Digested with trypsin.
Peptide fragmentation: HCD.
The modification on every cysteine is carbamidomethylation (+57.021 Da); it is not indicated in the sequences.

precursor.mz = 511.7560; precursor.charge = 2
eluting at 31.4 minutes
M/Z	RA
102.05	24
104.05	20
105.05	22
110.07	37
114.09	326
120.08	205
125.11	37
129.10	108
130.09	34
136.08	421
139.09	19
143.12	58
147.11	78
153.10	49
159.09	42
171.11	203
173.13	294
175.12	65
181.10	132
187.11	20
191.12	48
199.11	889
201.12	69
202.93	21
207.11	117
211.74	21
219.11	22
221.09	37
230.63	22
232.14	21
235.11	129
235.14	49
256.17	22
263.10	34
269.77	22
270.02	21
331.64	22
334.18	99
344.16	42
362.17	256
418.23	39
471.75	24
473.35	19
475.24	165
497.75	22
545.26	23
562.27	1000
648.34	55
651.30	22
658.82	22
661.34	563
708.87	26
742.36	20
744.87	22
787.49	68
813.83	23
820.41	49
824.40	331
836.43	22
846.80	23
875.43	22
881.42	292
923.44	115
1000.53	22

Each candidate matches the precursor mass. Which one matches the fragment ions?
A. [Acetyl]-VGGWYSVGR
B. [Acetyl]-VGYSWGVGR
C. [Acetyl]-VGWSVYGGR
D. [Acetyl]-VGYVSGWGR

Result: D, [Acetyl]-VGYVSGWGR.

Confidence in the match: 99%
Annotated peaks: 175.12 -> y1 | 232.14 -> y2 | 475.24 -> y4 | 562.27 -> y5 | 661.34 -> y6 | 824.40 -> y7 | 881.42 -> y8 | 199.11 -> b2 | 362.17 -> b3 | 181.10 -> b2-H2O | 344.16 -> b3-H2O | 114.09 -> a1 | 171.11 -> a2 | 334.18 -> a3 | 187.11 -> VS internal | 221.09 -> GY internal | 136.08 -> immonium Y | 159.09 -> immonium W